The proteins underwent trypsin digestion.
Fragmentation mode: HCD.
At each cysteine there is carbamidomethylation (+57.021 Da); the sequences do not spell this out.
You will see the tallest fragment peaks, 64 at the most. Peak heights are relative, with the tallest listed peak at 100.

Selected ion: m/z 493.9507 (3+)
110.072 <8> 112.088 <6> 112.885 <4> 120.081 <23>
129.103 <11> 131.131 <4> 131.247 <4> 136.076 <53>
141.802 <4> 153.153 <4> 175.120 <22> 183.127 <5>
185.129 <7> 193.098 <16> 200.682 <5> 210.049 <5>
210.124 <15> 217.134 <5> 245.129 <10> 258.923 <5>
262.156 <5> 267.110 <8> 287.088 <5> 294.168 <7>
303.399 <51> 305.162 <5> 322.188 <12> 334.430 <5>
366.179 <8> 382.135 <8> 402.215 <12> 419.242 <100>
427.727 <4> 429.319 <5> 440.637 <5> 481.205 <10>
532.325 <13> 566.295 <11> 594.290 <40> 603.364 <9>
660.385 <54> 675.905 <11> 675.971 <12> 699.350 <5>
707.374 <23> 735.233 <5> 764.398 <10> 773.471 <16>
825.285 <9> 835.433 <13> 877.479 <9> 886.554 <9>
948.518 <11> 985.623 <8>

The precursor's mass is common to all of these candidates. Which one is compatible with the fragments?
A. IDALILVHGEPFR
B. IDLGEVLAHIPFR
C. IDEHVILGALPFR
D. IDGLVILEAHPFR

Candidate C. Matches (b and y ions) = 4 for A, 6 for B, 14 for C and 4 for D.

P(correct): 0.99
Peak annotations: 110.07: imm(H), 112.09: imm(R-NH3), 120.08: imm(F), 175.12: y1+, 185.13: internal AL, 210.12: y3++, 217.13: internal PF-CO, 245.13: internal PF, 267.11: internal EH, 305.16: y2-NH3+, 322.19: y2+, 366.18: internal EHV, 382.14: internal DEH, 402.22: y3-NH3+, 419.24: y3+, 481.21: internal DEHV, 532.33: y4+, 566.30: a5+, 594.29: b5+, 603.36: y5+, 660.39: y6+, 707.37: b6+, 773.47: y7+, 877.48: b8+, 886.55: y8+, 948.52: b9+, 985.62: y9+